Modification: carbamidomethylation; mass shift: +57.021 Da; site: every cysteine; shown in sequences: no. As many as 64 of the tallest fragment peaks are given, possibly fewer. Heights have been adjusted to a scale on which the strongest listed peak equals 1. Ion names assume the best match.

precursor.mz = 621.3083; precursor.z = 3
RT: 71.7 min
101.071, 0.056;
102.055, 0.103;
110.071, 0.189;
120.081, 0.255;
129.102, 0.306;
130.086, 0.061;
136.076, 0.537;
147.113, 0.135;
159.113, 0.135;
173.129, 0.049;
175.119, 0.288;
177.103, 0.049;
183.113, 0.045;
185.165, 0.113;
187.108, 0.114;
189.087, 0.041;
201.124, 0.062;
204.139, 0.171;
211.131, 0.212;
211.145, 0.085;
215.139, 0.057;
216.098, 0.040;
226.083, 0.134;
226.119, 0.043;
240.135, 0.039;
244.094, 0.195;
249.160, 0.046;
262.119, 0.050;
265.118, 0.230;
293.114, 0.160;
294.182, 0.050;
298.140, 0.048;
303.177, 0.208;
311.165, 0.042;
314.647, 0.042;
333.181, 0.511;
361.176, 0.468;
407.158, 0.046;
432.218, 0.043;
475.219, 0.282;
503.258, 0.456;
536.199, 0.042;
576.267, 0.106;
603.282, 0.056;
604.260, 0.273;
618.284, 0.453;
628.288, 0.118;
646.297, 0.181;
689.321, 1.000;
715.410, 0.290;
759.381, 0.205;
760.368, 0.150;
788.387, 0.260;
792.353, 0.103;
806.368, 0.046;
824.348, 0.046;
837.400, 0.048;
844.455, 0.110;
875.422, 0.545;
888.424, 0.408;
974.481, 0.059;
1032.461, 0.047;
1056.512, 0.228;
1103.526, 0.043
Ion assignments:
mz,ion
175.119,y1
303.177,y2
432.218,y3
503.258,y4
618.284,y5
689.321,y6
788.387,y7
875.422,y8
974.481,y9
1103.526,y10
646.297,b5
759.381,b6
888.424,b7
240.135,b2-17
628.288,b5-18
314.647,b5-18^2
1056.512,b9-18
159.113,int VS-28
187.108,int VS
215.139,int TL
101.071,imm Q
102.055,imm E
Ranked matches: {"KQCQTLQ[Deamidated]VSVADAEQR": "99%"}
Modifications: deamidation on Q7; Monoisotopic mass: 1860.9000 Da; Bonds covered: 11 of 15; From protein: Keratin, type II cytoskeletal 4 (KRT4, P19013); Protein positions: 374-389; Measured neutral mass: 1860.903 Da; Residues whose order the peaks leave open: K1-T5

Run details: Biological source: Homo sapiens. Conditions of this sample: material: stimulated saliva; extract: LysC and trypsin digest; method: nano-LC C18 reversed phase, Q Exactive HF, top12 DDA HCD. Digested with trypsin. Fragmented using HCD.